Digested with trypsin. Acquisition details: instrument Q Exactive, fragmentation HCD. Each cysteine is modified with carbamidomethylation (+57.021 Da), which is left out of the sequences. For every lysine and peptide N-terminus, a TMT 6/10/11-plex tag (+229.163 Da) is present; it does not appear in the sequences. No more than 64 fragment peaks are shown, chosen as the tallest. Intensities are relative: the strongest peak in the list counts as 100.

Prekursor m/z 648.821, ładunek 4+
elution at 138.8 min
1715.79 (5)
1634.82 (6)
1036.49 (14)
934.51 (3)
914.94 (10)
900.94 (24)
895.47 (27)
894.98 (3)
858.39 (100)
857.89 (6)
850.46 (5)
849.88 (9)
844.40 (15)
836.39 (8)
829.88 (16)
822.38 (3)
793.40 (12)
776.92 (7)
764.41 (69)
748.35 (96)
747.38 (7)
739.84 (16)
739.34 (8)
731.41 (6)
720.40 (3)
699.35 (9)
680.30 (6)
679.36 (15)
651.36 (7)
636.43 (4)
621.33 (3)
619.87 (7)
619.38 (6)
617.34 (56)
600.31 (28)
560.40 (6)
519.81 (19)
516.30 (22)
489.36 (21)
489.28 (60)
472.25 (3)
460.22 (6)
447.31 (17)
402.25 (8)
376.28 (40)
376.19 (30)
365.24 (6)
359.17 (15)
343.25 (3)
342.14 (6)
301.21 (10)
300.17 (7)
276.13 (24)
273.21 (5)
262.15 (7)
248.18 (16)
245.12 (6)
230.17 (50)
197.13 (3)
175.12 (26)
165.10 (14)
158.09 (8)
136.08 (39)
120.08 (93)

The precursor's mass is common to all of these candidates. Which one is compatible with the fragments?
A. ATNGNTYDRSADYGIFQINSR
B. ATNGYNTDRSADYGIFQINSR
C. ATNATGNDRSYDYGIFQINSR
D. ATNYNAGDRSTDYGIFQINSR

The answer is ATNYNAGDRSTDYGIFQINSR, option D. The number of matched b and y ions is 15 for A, 15 for B, 15 for C and 18 for D.

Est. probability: 0.99
Fragment ions: imm F = 120.08 | imm Y = 136.08 | y1-NH3 = 158.09 | y1 = 175.12 | intact tag = 230.17 | y2-NH3 = 245.12 | y2 = 262.15 | a1 = 273.21 | internal-FQ = 276.13 | y5-H2O 2+ = 300.17 | b1 = 301.21 | y3-NH3 = 359.17 | y3 = 376.19 | b2 = 402.25 | internal-DRST = 460.22 | y4-NH3 = 472.25 | y4 = 489.28 | b3 = 516.30 | y5-NH3 = 600.31 | y5 = 617.34 | a4 = 651.36 | b4 = 679.36 | b12-H2O 2+ = 739.34 | b12-NH3 2+ = 739.84 | y6-NH3 = 747.38 | b12 2+ = 748.35 | y6 = 764.41 | b5 = 793.40 | b13 2+ = 829.88 | b14-NH3 2+ = 849.88 | b14 2+ = 858.39 | b15 2+ = 914.94 | y8 = 934.51 | b8 = 1036.49 | b14 = 1715.79